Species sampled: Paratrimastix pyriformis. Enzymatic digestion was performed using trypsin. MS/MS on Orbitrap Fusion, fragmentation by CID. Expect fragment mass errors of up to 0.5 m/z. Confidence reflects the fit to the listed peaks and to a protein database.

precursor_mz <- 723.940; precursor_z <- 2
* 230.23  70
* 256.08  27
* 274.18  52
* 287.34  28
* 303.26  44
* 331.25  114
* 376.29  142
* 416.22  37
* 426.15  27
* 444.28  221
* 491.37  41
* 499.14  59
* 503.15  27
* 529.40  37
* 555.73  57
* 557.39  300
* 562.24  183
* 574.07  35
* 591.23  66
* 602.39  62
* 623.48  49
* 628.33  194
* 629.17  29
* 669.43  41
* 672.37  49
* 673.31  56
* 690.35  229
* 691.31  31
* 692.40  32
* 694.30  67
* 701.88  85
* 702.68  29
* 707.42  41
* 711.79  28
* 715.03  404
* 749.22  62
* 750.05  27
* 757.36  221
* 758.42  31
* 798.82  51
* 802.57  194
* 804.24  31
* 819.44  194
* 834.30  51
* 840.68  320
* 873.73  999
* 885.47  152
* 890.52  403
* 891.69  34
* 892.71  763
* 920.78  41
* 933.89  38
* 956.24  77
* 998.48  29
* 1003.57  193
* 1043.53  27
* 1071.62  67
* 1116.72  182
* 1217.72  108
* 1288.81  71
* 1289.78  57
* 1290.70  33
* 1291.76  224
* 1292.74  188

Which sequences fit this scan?
(tmt)-TLLAEQWK(tmt) (confidence 99%)

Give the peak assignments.
376.29 is y1, 562.24 is y2, 690.35 is y3, 819.44 is y4, 890.52 is y5, 1003.57 is y6, 1116.72 is y7, 331.25 is b1, 444.28 is b2, 557.39 is b3, 628.33 is b4, 757.36 is b5, 885.47 is b6, 1071.62 is b7, 672.37 is y3-H2O, 673.31 is y3-NH3, 303.26 is a1, 416.22 is a2, 529.40 is a3, 715.03 is p-H2O 2+, 629.17 is b4 M+1, 691.31 is y3 M+1, 758.42 is b5 M+1, 891.69 is y5 M+1